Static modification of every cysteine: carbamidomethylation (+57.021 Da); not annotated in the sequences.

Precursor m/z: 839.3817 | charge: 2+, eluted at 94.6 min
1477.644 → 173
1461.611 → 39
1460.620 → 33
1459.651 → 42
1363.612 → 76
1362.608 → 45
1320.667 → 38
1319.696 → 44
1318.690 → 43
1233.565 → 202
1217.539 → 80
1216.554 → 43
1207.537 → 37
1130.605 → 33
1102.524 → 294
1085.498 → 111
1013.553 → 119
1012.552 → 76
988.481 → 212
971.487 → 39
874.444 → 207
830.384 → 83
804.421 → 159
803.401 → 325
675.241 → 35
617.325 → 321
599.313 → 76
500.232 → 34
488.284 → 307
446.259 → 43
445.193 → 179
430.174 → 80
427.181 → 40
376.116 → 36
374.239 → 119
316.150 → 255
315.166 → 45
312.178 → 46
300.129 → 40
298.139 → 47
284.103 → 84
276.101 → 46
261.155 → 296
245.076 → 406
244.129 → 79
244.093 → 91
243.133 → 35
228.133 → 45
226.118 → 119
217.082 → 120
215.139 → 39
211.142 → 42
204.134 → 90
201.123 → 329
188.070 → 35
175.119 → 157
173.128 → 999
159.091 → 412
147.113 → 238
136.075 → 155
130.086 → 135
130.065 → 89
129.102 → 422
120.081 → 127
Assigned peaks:
y1 147.113
y2 261.155
y3 374.239
y4 488.284
y5 617.325
y6 803.401
y7 874.444
y8 988.481
y9 1102.524
y10 1233.565
y11 1362.608
y12 1477.644
b2 201.123
b3 316.150
b4 445.193
y1-H2O 129.102
y1-NH3 130.086
y2-NH3 244.129
y5-H2O 599.313
y9-NH3 1085.498
y12-NH3 1460.620
b3-H2O 298.139
b4-H2O 427.181
a2 173.128
int DE-CO 217.082
int NL 228.133
int EN 244.093
int DE 245.076
int NNA 300.129
int DEM 376.116
int WEN 430.174
imm(W) 159.091
Candidates, best first: {"SIDEMNNAWENLNK": "99%"}
Monoisotopic mass: 1676.7464 Da | Backbone bonds with an ion: 12 of 13 | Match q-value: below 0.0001 | Taxon: Mus musculus

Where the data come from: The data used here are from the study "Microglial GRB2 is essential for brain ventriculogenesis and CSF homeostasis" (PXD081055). The biological source of the sample is Mus musculus. Sample details: material: whole brain; genotype: microglia-specific Grb2 knockout (Cx3cr1-Cre Grb2 fl/fl); health: hydrocephalus. Proteolysis: trypsin. These are HCD spectra acquired on Q Exactive Plus.